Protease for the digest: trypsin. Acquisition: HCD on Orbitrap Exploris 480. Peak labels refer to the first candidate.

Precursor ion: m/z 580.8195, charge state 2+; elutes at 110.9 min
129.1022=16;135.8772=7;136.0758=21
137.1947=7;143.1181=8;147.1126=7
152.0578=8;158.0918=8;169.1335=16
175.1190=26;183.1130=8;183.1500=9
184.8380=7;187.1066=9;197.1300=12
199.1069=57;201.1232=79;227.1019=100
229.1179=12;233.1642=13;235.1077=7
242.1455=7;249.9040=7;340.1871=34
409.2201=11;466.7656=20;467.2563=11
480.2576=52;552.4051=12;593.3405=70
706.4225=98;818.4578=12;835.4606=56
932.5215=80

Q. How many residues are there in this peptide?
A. A total of 10 residues.

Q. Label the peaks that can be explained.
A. y1 at 175.1190; y3 at 409.2201; y4 at 480.2576; y5 at 593.3405; y6 at 706.4225; y7 at 835.4606; y8 at 932.5215; y8 2+ at 466.7656; b2 at 229.1179; y1-NH3 at 158.0918; a2 at 201.1232; PE-CO internal at 199.1069; PE internal at 227.1019; AY internal at 235.1077; LPE internal at 340.1871; immonium Y at 136.0758

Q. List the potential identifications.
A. DLPELLAYAR
How sure: 0.99
Close rivals: -

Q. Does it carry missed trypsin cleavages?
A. No, none.

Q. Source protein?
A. Extra-cytoplasmic solute receptor (bug, Q1LEX8), residues 144 to 153.